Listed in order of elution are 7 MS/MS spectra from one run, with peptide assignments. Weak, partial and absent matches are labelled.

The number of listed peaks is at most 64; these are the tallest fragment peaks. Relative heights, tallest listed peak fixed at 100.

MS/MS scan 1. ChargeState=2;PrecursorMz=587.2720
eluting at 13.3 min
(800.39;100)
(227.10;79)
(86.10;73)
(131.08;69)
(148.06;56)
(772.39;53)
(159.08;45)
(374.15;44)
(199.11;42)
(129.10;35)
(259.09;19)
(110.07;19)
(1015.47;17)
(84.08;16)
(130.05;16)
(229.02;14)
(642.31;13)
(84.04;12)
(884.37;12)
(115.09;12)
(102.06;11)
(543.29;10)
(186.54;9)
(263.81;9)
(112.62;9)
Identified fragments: 148.06 -> y1; 374.15 -> y3; 1015.47 -> y8; 159.08 -> b2; 543.29 -> b5; 800.39 -> b7; 130.05 -> y1-H2O; 259.09 -> y2-H2O; 884.37 -> y7-H2O; 131.08 -> a2; 772.39 -> a7; 199.11 -> internal EP-CO; 227.10 -> internal EP; 84.04 -> imm. E-H2O; 86.10 -> imm. L/I; 102.06 -> imm. E
Proposed peptide: SALDRQEPEE
Estimated probability: 80%
Competing matches: -

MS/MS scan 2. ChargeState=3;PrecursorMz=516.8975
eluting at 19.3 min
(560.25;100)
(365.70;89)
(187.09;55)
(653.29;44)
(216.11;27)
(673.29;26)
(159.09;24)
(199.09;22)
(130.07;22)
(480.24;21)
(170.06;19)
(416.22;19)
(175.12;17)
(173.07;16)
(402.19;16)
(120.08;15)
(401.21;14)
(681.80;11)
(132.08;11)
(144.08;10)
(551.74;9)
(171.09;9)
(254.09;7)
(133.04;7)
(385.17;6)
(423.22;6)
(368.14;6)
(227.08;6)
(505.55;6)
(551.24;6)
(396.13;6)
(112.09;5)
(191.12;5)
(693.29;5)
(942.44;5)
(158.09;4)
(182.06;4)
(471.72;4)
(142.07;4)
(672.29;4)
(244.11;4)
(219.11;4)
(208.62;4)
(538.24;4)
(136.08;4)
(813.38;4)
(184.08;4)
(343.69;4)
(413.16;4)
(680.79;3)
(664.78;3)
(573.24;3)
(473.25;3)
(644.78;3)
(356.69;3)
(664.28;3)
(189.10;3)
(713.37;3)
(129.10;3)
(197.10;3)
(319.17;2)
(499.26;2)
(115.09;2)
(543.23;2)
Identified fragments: 175.12 -> y1; 319.17 -> y3; 416.22 -> y4; 208.62 -> y4^2+; 365.70 -> y7^2+; 423.22 -> y8^2+; 480.24 -> y9^2+; 560.25 -> y10^2+; 653.29 -> y11^2+; 244.11 -> b1; 158.09 -> y1-NH3; 499.26 -> y5-H2O; 713.37 -> y7-NH3; 356.69 -> y7-H2O^2+; 942.44 -> y9-NH3; 471.72 -> y9-NH3^2+; 551.24 -> y10-H2O^2+; 551.74 -> y10-NH3^2+; 644.78 -> y11-NH3^2+; 216.11 -> a1; 402.19 -> a2; 112.09 -> imm. R-NH3; 133.04 -> imm. C(cam); 159.09 -> imm. W
Proposed peptide: (+57.02)-WWC(+57.02)NDGRTPGSR
Estimated probability: 85%
Competing matches: -

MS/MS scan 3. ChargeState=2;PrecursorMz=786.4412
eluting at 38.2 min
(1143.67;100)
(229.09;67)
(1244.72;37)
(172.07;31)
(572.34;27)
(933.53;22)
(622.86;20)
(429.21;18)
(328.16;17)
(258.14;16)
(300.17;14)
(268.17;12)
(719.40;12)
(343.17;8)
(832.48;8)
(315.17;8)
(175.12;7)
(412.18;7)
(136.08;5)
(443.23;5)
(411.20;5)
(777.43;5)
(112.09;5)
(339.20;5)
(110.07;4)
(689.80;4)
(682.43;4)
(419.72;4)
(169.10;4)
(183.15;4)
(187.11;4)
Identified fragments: 175.12 -> y1; 719.40 -> y6; 832.48 -> y7; 933.53 -> y8; 1143.67 -> y10; 572.34 -> y10^2+; 1244.72 -> y11; 622.86 -> y11^2+; 172.07 -> b2; 229.09 -> b3; 328.16 -> b4; 429.21 -> b5; 411.20 -> b5-H2O; 412.18 -> b5-NH3; 300.17 -> a4; 258.14 -> internal GVT; 315.17 -> internal GGVT; 112.09 -> imm. R-NH3
Proposed peptide: NGGVTPLTLSSELKR
Estimated probability: 99%
Competing matches: -

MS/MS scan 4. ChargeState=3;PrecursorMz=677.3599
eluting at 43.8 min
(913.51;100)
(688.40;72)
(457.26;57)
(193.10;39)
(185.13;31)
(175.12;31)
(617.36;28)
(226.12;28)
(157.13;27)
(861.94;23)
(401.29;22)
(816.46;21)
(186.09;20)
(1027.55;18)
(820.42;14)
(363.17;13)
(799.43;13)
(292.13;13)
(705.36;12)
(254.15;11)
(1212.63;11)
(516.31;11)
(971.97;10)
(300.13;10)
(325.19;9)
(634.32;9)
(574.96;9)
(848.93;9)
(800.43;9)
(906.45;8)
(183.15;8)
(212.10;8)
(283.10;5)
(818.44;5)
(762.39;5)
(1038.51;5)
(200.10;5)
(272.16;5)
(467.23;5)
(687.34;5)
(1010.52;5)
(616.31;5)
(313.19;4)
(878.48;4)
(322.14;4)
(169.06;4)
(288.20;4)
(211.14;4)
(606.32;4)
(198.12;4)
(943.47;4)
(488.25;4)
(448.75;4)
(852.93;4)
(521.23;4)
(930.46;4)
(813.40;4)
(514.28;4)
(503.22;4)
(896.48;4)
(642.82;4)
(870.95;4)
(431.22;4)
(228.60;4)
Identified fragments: 175.12 -> y1; 288.20 -> y2; 401.29 -> y3; 516.31 -> y4; 617.36 -> y5; 688.40 -> y6; 816.46 -> y7; 913.51 -> y8; 457.26 -> y8^2+; 1027.55 -> y9; 514.28 -> y9^2+; 1212.63 -> y11; 185.13 -> b2; 272.16 -> b3; 634.32 -> b6; 705.36 -> b7; 818.44 -> b8; 799.43 -> y7-NH3; 896.48 -> y8-NH3; 448.75 -> y8-NH3^2+; 1010.52 -> y9-NH3; 254.15 -> b3-H2O; 325.19 -> b4-H2O; 488.25 -> b5-H2O; 616.31 -> b6-H2O; 687.34 -> b7-H2O; 800.43 -> b8-H2O; 157.13 -> a2; 606.32 -> a6; 186.09 -> internal GQ; 198.12 -> internal PQ-CO; 200.10 -> internal QA; 212.10 -> internal NP; 226.12 -> internal PQ; 292.13 -> internal YQ; 300.13 -> internal GQN; 313.19 -> internal QAI; 322.14 -> internal SAY; 363.17 -> internal AYQ
Proposed peptide: LASAYQAIGQNPQATDLIR
Estimated probability: 99%
Competing matches: -

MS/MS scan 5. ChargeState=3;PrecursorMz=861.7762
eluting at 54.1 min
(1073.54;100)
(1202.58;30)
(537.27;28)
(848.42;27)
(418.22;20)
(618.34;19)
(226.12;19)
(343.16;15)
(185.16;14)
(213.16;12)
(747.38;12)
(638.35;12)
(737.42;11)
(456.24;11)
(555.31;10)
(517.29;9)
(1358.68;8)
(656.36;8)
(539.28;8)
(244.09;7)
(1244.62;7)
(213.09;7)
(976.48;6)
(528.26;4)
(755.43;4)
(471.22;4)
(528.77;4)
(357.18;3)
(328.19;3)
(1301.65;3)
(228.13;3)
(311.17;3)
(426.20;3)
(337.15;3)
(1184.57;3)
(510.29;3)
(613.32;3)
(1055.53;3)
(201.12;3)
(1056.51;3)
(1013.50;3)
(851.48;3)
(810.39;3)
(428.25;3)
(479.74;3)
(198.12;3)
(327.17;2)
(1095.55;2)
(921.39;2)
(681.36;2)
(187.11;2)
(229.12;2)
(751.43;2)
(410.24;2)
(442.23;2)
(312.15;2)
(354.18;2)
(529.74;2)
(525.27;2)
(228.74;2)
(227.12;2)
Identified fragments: no ion series assigned
Proposed peptide: no reliable match

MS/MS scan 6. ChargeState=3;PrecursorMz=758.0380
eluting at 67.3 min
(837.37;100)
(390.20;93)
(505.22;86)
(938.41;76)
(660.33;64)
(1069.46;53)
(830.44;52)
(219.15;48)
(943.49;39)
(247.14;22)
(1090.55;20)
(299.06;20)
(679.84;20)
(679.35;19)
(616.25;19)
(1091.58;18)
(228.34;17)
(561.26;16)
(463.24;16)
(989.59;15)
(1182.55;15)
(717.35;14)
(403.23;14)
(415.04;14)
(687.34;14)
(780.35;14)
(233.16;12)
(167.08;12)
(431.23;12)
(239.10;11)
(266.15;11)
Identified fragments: 390.20 -> y4; 505.22 -> y5; 780.35 -> y7; 837.37 -> y8; 938.41 -> y9; 1069.46 -> y10; 1182.55 -> y11; 247.14 -> b2; 561.26 -> b5; 660.33 -> b6; 943.49 -> b9; 1090.55 -> b10; 616.25 -> y6-NH3; 219.15 -> a2; 431.23 -> internal PSVF
Proposed peptide: FVEQGVPSVFLMTGFQN(+0.98)GGEK
Estimated probability: 99%
Competing matches: -

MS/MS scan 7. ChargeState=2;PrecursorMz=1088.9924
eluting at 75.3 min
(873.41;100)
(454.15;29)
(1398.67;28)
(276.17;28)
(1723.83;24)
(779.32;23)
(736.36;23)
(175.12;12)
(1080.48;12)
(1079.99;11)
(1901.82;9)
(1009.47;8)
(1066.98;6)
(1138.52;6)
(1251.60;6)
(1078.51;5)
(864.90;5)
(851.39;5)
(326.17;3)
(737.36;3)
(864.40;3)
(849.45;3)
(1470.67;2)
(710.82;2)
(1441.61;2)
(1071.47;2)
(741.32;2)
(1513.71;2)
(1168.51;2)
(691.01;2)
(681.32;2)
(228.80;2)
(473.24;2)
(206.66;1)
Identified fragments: 175.12 -> y1; 276.17 -> y2; 736.36 -> y6; 849.45 -> y7; 1009.47 -> y8; 1138.52 -> y9; 1251.60 -> y10; 1398.67 -> y11; 1513.71 -> y12; 1723.83 -> y14; 454.15 -> b5; 779.32 -> b8; 1168.51 -> b11; 1441.61 -> b13; 1901.82 -> b17; 1079.99 -> p-H2O^2+; 1080.48 -> p-NH3^2+; 326.17 -> internal PLD; 473.24 -> internal PLDF
Proposed peptide: GASTDPLDFIEC(+57.02)IPFSETR plus a sodium ion in place of a proton (+21.982 Da), site not determined
Estimated probability: 90%
Competing matches: -

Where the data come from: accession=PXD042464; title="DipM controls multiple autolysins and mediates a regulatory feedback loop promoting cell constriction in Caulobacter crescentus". Sample source (organism): Caulobacter vibrioides. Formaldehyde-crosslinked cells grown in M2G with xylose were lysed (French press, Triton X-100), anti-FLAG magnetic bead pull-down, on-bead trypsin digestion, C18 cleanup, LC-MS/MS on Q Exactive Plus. Digested with trypsin. Measured on Q Exactive Plus (HCD).